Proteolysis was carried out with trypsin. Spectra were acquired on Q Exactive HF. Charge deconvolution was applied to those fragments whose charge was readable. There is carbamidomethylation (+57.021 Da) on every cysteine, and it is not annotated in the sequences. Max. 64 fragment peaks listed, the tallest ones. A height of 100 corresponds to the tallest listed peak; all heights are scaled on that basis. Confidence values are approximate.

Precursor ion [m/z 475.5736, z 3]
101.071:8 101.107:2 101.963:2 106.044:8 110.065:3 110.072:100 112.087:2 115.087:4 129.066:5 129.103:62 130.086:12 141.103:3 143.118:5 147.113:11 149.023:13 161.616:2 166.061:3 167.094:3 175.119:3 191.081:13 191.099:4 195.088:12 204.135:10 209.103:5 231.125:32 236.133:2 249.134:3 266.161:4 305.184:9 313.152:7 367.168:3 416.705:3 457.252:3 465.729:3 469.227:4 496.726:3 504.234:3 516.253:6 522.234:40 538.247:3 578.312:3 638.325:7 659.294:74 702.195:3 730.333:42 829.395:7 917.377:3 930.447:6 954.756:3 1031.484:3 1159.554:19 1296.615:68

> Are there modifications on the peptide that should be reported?
No, there is none to report.

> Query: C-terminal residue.
Lysine, K.

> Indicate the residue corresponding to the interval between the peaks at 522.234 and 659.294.
The gap comes to 137.060. The residue that fits is histidine (H), residue mass 137.059.

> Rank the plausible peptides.
KHGATTVAHGCTGK - high

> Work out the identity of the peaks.
101.071 -> internal GA-CO | 101.107 -> a1 | 110.072 -> immonium H | 129.066 -> internal GA | 129.103 -> y1-H2O | 130.086 -> y1-NH3 | 147.113 -> y1 | 167.094 -> internal HG-CO | 195.088 -> internal HG | 204.135 -> y2 | 209.103 -> internal AH | 249.134 -> b2-NH3 | 266.161 -> b2 | 305.184 -> y3 | 465.729 -> y9²⁺ | 516.253 -> y10²⁺ | 522.234 -> y5 | 578.312 -> b6-H2O | 659.294 -> y6 | 730.333 -> y7 | 829.395 -> y8 | 930.447 -> y9 | 1031.484 -> y10 | 1159.554 -> y12 | 1296.615 -> y13

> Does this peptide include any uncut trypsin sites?
1, on the C-terminal side of K1.

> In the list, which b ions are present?
b2.

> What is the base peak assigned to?
The ion at m/z 110.072 is immonium H, corresponding to the immonium ion of histidine.